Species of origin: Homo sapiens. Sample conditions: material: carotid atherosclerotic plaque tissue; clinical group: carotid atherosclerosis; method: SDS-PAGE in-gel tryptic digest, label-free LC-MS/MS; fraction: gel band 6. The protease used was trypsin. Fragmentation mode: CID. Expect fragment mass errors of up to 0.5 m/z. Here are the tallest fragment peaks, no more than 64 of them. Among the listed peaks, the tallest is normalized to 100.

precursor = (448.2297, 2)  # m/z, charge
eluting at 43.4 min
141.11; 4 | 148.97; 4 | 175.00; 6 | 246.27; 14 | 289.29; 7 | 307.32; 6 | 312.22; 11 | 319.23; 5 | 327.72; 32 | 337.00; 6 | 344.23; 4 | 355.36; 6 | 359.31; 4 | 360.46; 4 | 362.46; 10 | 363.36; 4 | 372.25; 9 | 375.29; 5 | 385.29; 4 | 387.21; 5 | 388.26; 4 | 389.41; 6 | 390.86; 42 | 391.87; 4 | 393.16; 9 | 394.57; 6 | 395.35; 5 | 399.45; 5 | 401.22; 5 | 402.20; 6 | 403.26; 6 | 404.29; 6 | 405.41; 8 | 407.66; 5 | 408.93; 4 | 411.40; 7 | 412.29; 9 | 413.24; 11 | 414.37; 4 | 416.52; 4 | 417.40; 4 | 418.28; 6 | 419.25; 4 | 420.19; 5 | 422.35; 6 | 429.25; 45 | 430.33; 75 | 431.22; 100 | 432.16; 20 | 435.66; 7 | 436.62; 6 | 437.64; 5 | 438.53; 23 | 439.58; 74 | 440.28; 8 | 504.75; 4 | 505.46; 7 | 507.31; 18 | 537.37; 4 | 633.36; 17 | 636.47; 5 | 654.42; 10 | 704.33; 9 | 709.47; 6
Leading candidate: NMSRM(+15.99)LK
ID confidence: speculative
Other candidates: AVAC(+57.02)TFAR, speculative
Peaks accounted for (best match):
141.11; 4 <?> | 148.97; 4 <?> | 175.00; 6 <?> | 246.27; 14 <b2> | 289.29; 7 <?> | 307.32; 6 <?> | 312.22; 11 <?> | 319.23; 5 <?> | 327.72; 32 <?> | 337.00; 6 <?> | 344.23; 4 <?> | 355.36; 6 <?> | 359.31; 4 <?> | 360.46; 4 <?> | 362.46; 10 <?> | 363.36; 4 <?> | 372.25; 9 <?> | 375.29; 5 <?> | 385.29; 4 <?> | 387.21; 5 <?> | 388.26; 4 <?> | 389.41; 6 <?> | 390.86; 42 <?> | 391.87; 4 <?> | 393.16; 9 <?> | 394.57; 6 <?> | 395.35; 5 <?> | 399.45; 5 <?> | 401.22; 5 <?> | 402.20; 6 <?> | 403.26; 6 <?> | 404.29; 6 <?> | 405.41; 8 <?> | 407.66; 5 <?> | 408.93; 4 <?> | 411.40; 7 <?> | 412.29; 9 <?> | 413.24; 11 <?> | 414.37; 4 <?> | 416.52; 4 <?> | 417.40; 4 <?> | 418.28; 6 <?> | 419.25; 4 <?> | 420.19; 5 <?> | 422.35; 6 <?> | 429.25; 45 <?> | 430.33; 75 <?> | 431.22; 100 <?> | 432.16; 20 <?> | 435.66; 7 <?> | 436.62; 6 <?> | 437.64; 5 <?> | 438.53; 23 <?> | 439.58; 74 <precursor-H2O 2+> | 440.28; 8 <?> | 504.75; 4 <?> | 505.46; 7 <?> | 507.31; 18 <?> | 537.37; 4 <?> | 633.36; 17 <y5-NH3> | 636.47; 5 <?> | 654.42; 10 <?> | 704.33; 9 <?> | 709.47; 6 <?>